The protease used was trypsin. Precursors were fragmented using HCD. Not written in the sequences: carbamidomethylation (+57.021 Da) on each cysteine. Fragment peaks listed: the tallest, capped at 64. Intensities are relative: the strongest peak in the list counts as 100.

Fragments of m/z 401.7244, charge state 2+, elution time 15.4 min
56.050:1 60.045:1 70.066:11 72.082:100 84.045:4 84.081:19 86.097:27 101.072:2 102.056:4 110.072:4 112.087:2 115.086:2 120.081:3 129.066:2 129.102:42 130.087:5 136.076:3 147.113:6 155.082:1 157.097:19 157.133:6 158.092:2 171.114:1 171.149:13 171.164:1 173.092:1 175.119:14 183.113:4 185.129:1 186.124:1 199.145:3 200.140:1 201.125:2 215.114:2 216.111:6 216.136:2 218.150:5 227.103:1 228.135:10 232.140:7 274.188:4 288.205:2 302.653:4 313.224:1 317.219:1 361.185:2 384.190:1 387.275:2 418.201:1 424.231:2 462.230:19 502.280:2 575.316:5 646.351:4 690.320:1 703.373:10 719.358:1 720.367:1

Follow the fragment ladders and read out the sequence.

The precursor's neutral mass is 801.434 Da, given m/z 401.7244 and charge 2+.

y ions: C-terminus first, starting mass water plus a proton (19.018):
y1 175.119: +156.101 = R
y2 232.140: +57.021 = G
y3 361.185: +129.045 = E
y4 462.230: +101.045 = T
y5 575.316: +113.086 = L/I
y6 646.351: +71.035 = A
y7 703.373: +57.022 = G
From: last y ion; to: whole peptide (MH+); difference: 99.07 = V

b series | from N-terminus | start H+ (1.007):
b ion 157.097: +156.090 = maybe R, or G + V; order not shown
b ion 228.135: +71.038 = A

VGAITEGR matches; calculated mass 801.434 Da. These steps cannot tell L from I.

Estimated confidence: almost certain, 99%
Annotation:
  175.119 y1
  232.140 y2
  361.185 y3
  462.230 y4
  575.316 y5
  646.351 y6
  703.373 y7
  157.097 b2
  228.135 b3
  158.092 y1-NH3
  215.114 y2-NH3
  129.102 a2
  200.140 a3
  101.072 GA-CO internal
  129.066 GA internal
  157.133 AI-CO internal
  185.129 AI internal
  72.082 imm(V)
  84.045 imm(E-H2O)
  86.097 imm(L/I)
  102.056 imm(E)
  112.087 imm(R-NH3)